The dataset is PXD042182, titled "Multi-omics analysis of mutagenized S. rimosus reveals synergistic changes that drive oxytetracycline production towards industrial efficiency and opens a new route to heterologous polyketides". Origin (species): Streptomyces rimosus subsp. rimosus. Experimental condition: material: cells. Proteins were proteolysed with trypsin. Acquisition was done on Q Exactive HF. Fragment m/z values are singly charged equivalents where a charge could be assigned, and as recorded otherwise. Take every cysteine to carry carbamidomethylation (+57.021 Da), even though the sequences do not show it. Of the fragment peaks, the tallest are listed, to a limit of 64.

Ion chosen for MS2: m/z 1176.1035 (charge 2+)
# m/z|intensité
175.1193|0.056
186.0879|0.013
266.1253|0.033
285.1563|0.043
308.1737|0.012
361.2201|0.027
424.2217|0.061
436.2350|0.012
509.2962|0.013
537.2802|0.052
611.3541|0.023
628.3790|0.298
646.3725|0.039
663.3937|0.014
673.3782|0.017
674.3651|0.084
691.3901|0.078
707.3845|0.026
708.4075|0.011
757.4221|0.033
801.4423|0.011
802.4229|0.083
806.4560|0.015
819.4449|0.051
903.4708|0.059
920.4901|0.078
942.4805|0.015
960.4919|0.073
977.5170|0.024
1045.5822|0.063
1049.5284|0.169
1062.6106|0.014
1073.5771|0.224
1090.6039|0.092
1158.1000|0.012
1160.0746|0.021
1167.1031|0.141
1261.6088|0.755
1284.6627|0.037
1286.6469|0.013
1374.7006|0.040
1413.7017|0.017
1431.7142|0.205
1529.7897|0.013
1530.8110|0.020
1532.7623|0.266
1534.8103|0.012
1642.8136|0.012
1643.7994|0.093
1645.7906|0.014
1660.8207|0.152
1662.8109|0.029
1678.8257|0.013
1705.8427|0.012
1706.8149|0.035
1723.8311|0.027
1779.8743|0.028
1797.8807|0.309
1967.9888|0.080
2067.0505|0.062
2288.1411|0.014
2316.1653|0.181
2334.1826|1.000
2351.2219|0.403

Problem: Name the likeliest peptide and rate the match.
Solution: QGVVGLHQTGIPDEYEPGLSVR
Confidence: 0.99

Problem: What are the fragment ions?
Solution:
175.1193,y1
361.2201,y3
628.3790,y6
757.4221,y7
1049.5284,y9
1261.6088,y11
1374.7006,y12
1532.7623,y14
1660.8207,y15
1797.8807,y16
1967.9888,y18
2067.0505,y19
186.0879,b2
285.1563,b3
691.3901,b7
819.4449,b8
920.4901,b9
977.5170,b10
1090.6039,b11
1431.7142,b14
1723.8311,b16
611.3541,y6-17
1642.8136,y15-18
1643.7994,y15-17
1779.8743,y16-18
424.2217,b5-17
673.3782,b7-18
674.3651,b7-17
801.4423,b8-18
802.4229,b8-17
903.4708,b9-17
960.4919,b10-17
1073.5771,b11-17
1284.6627,b13-18
1706.8149,b16-17
663.3937,a7
1062.6106,a11
1167.1031,precursor-18^2+
266.1253,int HQ
308.1737,int GLH

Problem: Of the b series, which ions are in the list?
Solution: b2, b3, b7, b8, b9, b10, b11, b14 and b16.